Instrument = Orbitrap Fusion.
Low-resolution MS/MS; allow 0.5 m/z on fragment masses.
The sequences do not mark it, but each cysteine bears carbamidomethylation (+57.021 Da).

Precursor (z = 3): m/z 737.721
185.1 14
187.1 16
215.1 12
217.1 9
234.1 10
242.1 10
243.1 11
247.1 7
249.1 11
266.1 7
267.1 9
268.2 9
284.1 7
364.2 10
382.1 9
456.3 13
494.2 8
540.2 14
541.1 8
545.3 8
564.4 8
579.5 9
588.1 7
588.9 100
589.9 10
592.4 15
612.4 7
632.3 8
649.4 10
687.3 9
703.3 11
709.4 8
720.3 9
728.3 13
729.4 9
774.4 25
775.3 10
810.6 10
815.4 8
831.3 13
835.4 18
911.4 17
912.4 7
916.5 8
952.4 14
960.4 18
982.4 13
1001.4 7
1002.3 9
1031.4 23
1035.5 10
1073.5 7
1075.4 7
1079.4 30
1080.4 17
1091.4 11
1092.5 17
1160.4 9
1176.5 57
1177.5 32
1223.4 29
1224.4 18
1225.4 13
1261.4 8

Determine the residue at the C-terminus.
R = arginine.

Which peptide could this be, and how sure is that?
1. K[+8.0142]QDVLGPSTTPPAHSSSNTIR[+10.0083] - 0.99

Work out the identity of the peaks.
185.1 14 [y1]
187.1 16 [unassigned]
215.1 12 [unassigned]
217.1 9 [unassigned]
234.1 10 [unassigned]
242.1 10 [unassigned]
243.1 11 [unassigned]
247.1 7 [b2-H2O]
249.1 11 [unassigned]
266.1 7 [unassigned]
267.1 9 [unassigned]
268.2 9 [unassigned]
284.1 7 [unassigned]
364.2 10 [unassigned]
382.1 9 [unassigned]
456.3 13 [y8^2+]
494.2 8 [unassigned]
540.2 14 [y10^2+]
541.1 8 [unassigned]
545.3 8 [unassigned]
564.4 8 [a5]
579.5 9 [unassigned]
588.1 7 [unassigned]
588.9 100 [y11^2+]
589.9 10 [unassigned]
592.4 15 [b5]
612.4 7 [unassigned]
632.3 8 [b6-NH3]
649.4 10 [b6]
687.3 9 [y6]
703.3 11 [unassigned]
709.4 8 [unassigned]
720.3 9 [unassigned]
728.3 13 [b7-H2O]
729.4 9 [unassigned]
774.4 25 [y7]
775.3 10 [y7 isotope]
810.6 10 [y16^2+]
815.4 8 [b8-H2O]
831.3 13 [unassigned]
835.4 18 [unassigned]
911.4 17 [y8]
912.4 7 [y8 isotope]
916.5 8 [b9-H2O or y18^2+]
952.4 14 [unassigned]
960.4 18 [unassigned]
982.4 13 [y9]
1001.4 7 [unassigned]
1002.3 9 [unassigned]
1031.4 23 [unassigned]
1035.5 10 [b10]
1073.5 7 [unassigned]
1075.4 7 [unassigned]
1079.4 30 [y10]
1080.4 17 [y10 isotope]
1091.4 11 [unassigned]
1092.5 17 [unassigned]
1160.4 9 [unassigned]
1176.5 57 [y11]
1177.5 32 [y11 isotope]
1223.4 29 [unassigned]
1224.4 18 [unassigned]
1225.4 13 [unassigned]
1261.4 8 [unassigned]

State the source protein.
Spindle assembly abnormal protein 6 homolog (SASS6, Q6UVJ0), residues 486 to 506.

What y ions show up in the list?
y1, y6, y7, y8, y9, y10, y11 and y16.